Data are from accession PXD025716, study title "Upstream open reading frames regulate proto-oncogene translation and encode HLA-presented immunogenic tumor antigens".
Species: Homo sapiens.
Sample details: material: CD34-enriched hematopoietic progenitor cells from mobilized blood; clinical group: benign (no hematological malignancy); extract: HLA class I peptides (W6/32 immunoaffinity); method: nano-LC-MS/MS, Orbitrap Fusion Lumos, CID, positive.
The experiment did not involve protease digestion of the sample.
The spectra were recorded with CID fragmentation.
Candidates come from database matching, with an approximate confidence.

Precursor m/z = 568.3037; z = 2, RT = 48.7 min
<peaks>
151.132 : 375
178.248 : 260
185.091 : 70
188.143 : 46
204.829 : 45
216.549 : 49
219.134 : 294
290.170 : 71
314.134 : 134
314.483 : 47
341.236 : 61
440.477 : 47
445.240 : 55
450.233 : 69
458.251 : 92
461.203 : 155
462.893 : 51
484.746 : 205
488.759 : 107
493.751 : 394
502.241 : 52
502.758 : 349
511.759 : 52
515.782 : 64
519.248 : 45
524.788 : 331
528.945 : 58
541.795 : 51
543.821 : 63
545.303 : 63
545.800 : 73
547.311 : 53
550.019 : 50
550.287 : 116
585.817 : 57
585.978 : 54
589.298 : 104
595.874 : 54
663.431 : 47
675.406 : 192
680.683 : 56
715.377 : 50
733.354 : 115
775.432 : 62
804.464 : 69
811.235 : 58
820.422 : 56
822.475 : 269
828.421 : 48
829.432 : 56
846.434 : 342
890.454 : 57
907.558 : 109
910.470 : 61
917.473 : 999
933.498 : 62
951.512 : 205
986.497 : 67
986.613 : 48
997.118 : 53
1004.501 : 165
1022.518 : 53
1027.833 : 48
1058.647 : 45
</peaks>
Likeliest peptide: SPEFKGSLASL, confident
Modified residues: none
Calculated monoisotopic mass: 1134.5921 Da
Precursor error: +0.7 ppm
Bond coverage: 9 of 10
Species: Homo sapiens
Order not fixed by the main ion series: G6-S7
Identified fragments:
b2	185.091
y2	219.134
y3	290.170
b3	314.134
b9-18^2	450.233
b4	461.203
b10-18^2	493.751
b10^2	502.758
y10-18^2	515.782
y10^2	524.788
y6	547.311
b5	589.298
y7	675.406
b7	733.354
y8-18	804.464
y8	822.475
b8-18	828.421
b8	846.434
b9	917.473
y9-18	933.498
y9	951.512
b10-18	986.497
b10	1004.501